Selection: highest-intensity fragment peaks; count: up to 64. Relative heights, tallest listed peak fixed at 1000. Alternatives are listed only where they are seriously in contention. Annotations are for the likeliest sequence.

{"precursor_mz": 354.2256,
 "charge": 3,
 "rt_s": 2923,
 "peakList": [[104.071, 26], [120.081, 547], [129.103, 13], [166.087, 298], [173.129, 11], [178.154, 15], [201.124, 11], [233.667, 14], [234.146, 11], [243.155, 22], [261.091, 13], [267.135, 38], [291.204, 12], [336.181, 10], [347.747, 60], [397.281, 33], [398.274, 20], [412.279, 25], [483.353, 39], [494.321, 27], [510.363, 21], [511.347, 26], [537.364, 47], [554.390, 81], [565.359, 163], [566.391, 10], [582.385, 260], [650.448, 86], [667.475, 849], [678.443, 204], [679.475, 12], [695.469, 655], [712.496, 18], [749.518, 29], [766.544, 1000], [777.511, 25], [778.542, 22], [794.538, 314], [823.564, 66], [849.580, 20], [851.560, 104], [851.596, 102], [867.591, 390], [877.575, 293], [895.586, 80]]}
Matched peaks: 166.087: y1 +F | 267.135: y2 +T | 412.279: b3 +VRR | 511.347: b4 +V | 582.385: b5 +A | 695.469: b6 +L | 794.538: b7 +V | 895.586: b8 +T | 120.081: b2-NH3^2 | 494.321: b4-NH3 | 565.359: b5-NH3 | 678.443: b6-NH3 | 777.511: b7-NH3 | 877.575: b8-H2O | 483.353: a4 | 554.390: a5 | 667.475: a6 | 766.544: a7 | 867.591: a8 | 173.129: internal VT-CO | 201.124: internal VT
Peptide: VRRVALVTF - 0.99
Mods: none
Chemical formula: C49H85N15O11
Precursor mass error: -0.3 ppm
Bond coverage: 6 of 8
Protein: Cullin-associated NEDD8-dissociated protein 1 (CAND1, Q86VP6)
Residues: 1022-1030
Protein's organism: Homo sapiens

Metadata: Source organism: Homo sapiens. Immunopeptidomics of the human ECN90 beta-cell line, resting or exposed to interferon-alpha, to see how the cytokine changes the HLA class I peptide repertoire. Only interferon-alpha-treated runs are present in this subset, with biological replicates split into odd and even HPLC fractions. There was no protease digestion in this experiment. Measurements were performed with Q Exactive HF as the instrument.